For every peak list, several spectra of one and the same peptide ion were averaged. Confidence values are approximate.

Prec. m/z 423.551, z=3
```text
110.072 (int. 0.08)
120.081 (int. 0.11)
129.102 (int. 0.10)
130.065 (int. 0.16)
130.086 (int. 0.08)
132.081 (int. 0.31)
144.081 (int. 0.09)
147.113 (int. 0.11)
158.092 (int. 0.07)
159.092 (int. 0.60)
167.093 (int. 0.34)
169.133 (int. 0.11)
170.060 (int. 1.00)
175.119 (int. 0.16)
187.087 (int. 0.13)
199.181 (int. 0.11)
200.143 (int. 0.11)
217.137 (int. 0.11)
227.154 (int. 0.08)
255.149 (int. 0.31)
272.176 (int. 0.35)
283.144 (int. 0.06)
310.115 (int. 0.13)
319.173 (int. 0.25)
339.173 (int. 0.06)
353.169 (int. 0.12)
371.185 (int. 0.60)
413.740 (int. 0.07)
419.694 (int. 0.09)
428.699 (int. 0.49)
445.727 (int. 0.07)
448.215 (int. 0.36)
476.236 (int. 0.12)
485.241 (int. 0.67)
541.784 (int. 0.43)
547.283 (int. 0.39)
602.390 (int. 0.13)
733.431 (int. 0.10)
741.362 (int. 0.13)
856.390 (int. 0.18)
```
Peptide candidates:
  WILDH(+57.02)VEGSR: 99%
Mods: carbamidomethylation on H5 | Chemical formula: C56H85N17O17 | Backbone bonds with an ion: 8 of 9 | Species: Escherichia coli | Order taken from the database: G8-S9
Peak identities:
175.119	y1 +R
319.173	y3 +GS
448.215	y4 +E
547.283	y5 +V
741.362	y6 +H(+57.02)
371.185	y6++
856.390	y7 +D
428.699	y7++
485.241	y8++ +L
541.784	y9++ +I
158.092	y1-NH3
419.694	y7-H2O++
476.236	y8-H2O++
272.176	a2
310.115	internal-DH(+57.02)
110.072	imm H
159.092	imm W

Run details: Material from Escherichia coli was analysed. Fragmented using HCD.